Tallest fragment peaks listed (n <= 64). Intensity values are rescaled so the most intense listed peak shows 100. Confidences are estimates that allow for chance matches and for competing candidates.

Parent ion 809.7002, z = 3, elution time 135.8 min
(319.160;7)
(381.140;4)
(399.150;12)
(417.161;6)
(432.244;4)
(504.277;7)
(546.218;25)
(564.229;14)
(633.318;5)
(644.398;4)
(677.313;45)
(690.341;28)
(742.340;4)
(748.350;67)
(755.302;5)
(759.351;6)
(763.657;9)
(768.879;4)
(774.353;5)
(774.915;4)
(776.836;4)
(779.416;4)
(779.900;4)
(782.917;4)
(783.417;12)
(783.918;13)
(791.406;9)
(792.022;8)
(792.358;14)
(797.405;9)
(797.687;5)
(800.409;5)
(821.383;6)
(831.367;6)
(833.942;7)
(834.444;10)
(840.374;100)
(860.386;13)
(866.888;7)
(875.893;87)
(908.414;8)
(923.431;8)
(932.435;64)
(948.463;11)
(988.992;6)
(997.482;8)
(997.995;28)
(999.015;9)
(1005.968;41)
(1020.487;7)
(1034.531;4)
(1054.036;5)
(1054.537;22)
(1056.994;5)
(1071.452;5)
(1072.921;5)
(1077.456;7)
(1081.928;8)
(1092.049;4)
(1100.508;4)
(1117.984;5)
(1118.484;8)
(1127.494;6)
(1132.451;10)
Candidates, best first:
1. (+42.01)-ADSTFLAPELSDTESMGEETVR: 90%
Modified residues: acetylation on the N-terminus
Explained intensity: 61%
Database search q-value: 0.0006
Protein: PIH1 domain-containing protein 1 (Pih1d1, Q9CQJ2)
Location: 2-23
Taxon: Mus musculus
Measured neutral mass: 2426.079 Da
Peak labels:
(319.160;7) (unknown)
(381.140;4) (unknown)
(399.150;12) (b(4)-H2O)
(417.161;6) (b(4))
(432.244;4) (unknown)
(504.277;7) (y(4))
(546.218;25) (b(5)-H2O)
(564.229;14) (b(5))
(633.318;5) (y(5))
(644.398;4) (unknown)
(677.313;45) (b(6))
(690.341;28) (y(6))
(742.340;4) (unknown)
(748.350;67) (b(7))
(755.302;5) (unknown)
(759.351;6) (unknown)
(763.657;9) (unknown)
(768.879;4) (unknown)
(774.353;5) (unknown)
(774.915;4) (unknown)
(776.836;4) (unknown)
(779.416;4) (unknown)
(779.900;4) (unknown)
(782.917;4) (unknown)
(783.417;12) (unknown)
(783.918;13) (unknown)
(791.406;9) (unknown)
(792.022;8) (unknown)
(792.358;14) (unknown)
(797.405;9) (unknown)
(797.687;5) (unknown)
(800.409;5) (unknown)
(821.383;6) (y(7))
(831.367;6) (y(15)-H2O(2+))
(833.942;7) (unknown)
(834.444;10) (unknown)
(840.374;100) (y(15)(2+))
(860.386;13) (unknown)
(866.888;7) (y(16)-H2O(2+))
(875.893;87) (y(16)(2+))
(908.414;8) (y(8))
(923.431;8) (y(17)-H2O(2+))
(932.435;64) (y(17)(2+))
(948.463;11) (unknown)
(988.992;6) (unknown)
(997.482;8) (unknown)
(997.995;28) (unknown)
(999.015;9) (unknown)
(1005.968;41) (y(18)(2+))
(1020.487;7) (unknown)
(1034.531;4) (unknown)
(1054.036;5) (unknown)
(1054.537;22) (unknown)
(1056.994;5) (unknown)
(1071.452;5) (unknown)
(1072.921;5) (unknown)
(1077.456;7) (unknown)
(1081.928;8) (unknown)
(1092.049;4) (unknown)
(1100.508;4) (unknown)
(1117.984;5) (unknown)
(1118.484;8) (unknown)
(1127.494;6) (unknown)
(1132.451;10) (unknown)

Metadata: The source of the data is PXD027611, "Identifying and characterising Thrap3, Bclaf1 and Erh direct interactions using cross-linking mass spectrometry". Derived from Mus musculus. Sample conditions: strain: mouse embryonic stem cells; material: nuclear extract; treatment: DSSO cross-linking; extract: anti-ARID1A immunoprecipitation, high-pH reversed-phase fractionated. Protease for the digest: trypsin. The instrument was Orbitrap Fusion Lumos, and the fragmentation method was CID.